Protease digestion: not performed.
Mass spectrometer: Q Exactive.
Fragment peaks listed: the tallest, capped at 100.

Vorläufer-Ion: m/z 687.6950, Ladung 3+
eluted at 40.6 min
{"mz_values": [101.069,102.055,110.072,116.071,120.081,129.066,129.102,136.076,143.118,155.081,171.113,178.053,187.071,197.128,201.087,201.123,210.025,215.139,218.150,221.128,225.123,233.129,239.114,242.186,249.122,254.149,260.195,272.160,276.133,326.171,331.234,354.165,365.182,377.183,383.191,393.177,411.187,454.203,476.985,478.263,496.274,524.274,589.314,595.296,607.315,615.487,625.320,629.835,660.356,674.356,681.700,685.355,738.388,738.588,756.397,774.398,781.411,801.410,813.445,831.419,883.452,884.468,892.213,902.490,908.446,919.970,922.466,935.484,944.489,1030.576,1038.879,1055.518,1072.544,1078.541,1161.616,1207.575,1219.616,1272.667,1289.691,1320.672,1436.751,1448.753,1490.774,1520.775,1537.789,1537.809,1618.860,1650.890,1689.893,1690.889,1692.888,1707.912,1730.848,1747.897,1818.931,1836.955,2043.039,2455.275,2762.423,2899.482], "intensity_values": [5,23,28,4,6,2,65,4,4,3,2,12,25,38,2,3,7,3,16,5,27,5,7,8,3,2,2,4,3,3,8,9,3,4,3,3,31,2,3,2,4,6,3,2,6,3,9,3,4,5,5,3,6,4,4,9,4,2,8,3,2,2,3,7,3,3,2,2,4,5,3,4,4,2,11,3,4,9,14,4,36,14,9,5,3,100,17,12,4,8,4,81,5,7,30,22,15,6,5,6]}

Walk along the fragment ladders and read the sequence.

Precursor: m/z 687.6950; charge: 3+; neutral mass: 2060.063 Da.

The y ladder begins at 19.018 (water plus a proton) and is read from the C-terminus:
y2 218.150: +199.132 = a gap that fits A + K (order open)
y3 331.234: +113.084 = L/I
y5 589.314: +258.080 = tentatively E + E
y6 660.356: +71.042 = A
y7 774.398: +114.042 = N
y8 902.490: +128.092 = K
y9 1030.576: +128.086 = K
y10 1161.616: +131.040 = M
y11 1289.691: +128.075 = Q
y12 1436.751: +147.060 = F
y13 1537.809: +101.058 = T
y14 1650.890: +113.081 = L/I
y15 1707.912: +57.022 = G
y16 1836.955: +129.043 = E
MH+ exceeds the last y ion by 224.12, corresponding to an open gap

The b ladder begins at 1.007 (a proton) and is read from the N-terminus:
b(n) 225.123: +224.116 = an open gap
b(n) 354.165: +129.042 = E
b(n) 411.187: +57.022 = G
b(n) 524.274: +113.087 = L/I
b(n) 625.320: +101.046 = T
b(n) 1730.848: +1105.528 = an open gap
Gap from the last b ion to MH+ - H2O: 312.21 = tentatively R + R

Reading, N- to C-terminus: (224.116 Da)EGLTFQMKKNA(258.080 Da)L(199.132 Da) (unresolved stretches are given as masses). Read L as L or I.

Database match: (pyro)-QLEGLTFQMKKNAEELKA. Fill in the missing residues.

(pyro)-QL weighs 224.116, for the gap of 224.116.
EE weighs 258.085, for the gap of 258.080.
KA weighs 199.132, for the gap of 199.132.
Its calculated mass is 2060.061 Da, and the precursor gives 2060.063.

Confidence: secure, 99%
What each peak is:
  1537.81 y13
  1707.91 y15
  197.13 a2
  1436.75 y12
  411.19 b4
  1818.93 y16-18
  225.12 b2
  187.07 internal EG
  102.06 E immonium
  1836.96 y16
  218.15 y2
  1289.69 y11
  1650.89 y14
  1161.62 y10
  354.17 b3
  1272.67 y11-17
  774.40 y7
  625.32 b6
  331.23 y3
  1690.89 y15-17
  242.19 internal LK
  902.49 y8
  120.08 F immonium
  607.32 b6-18
  524.27 b5
  1520.78 y13-17
  1730.85 b15
  221.13 internal TF-28
  1030.58 y9
  681.70 precursor-18^3+
  1689.89 y15-18
  272.16 internal GLT
  496.27 a5
  756.40 y7-18
  660.36 y6
  377.18 internal TFQ
  143.12 internal GL-28
  383.19 a4
  201.12 y2-17
  215.14 internal LT
  326.17 a3
  276.13 internal FQ
  589.31 y5
  249.12 internal TF
  393.18 b4-18
  801.41 b14^2+
  171.11 internal GL
  201.09 internal AE
  922.47 b16^2+
  254.15 internal GLT-18